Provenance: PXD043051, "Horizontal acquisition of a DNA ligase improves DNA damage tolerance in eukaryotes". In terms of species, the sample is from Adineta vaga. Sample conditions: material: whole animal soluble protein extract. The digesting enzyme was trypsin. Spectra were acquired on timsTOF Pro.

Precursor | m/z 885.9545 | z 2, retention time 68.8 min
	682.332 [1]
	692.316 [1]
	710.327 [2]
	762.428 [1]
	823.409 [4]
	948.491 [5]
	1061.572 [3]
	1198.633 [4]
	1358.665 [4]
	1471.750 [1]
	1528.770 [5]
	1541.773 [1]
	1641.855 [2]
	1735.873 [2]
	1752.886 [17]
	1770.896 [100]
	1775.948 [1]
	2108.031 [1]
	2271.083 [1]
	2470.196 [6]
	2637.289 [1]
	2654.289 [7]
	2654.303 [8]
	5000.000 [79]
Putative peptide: ELGLC(cam)HLGENINVFR, highly likely
Chemical formula: C77H123N23O23S | Precursor error: +3.5 ppm | Cleavages seen: 8 of 14 | Measured neutral mass: 1769.894 Da | Order not fixed by the main ion series: G8-E9, N10-R15
Matched peaks:
	682.332 [1] a6
	692.316 [1] b6-H2O
	710.327 [2] b6
	762.428 [1] y6
	823.409 [4] b7
	948.491 [5] y8
	1061.572 [3] y9
	1198.633 [4] y10
	1358.665 [4] y11
	1471.750 [1] y12
	1528.770 [5] y13
	1541.773 [1] none
	1641.855 [2] y14
	1735.873 [2] none
	1752.886 [17] none
	1770.896 [100] parent
	1775.948 [1] none
	2108.031 [1] none
	2271.083 [1] none
	2470.196 [6] none
	2637.289 [1] none
	2654.289 [7] none
	2654.303 [8] none
	5000.000 [79] none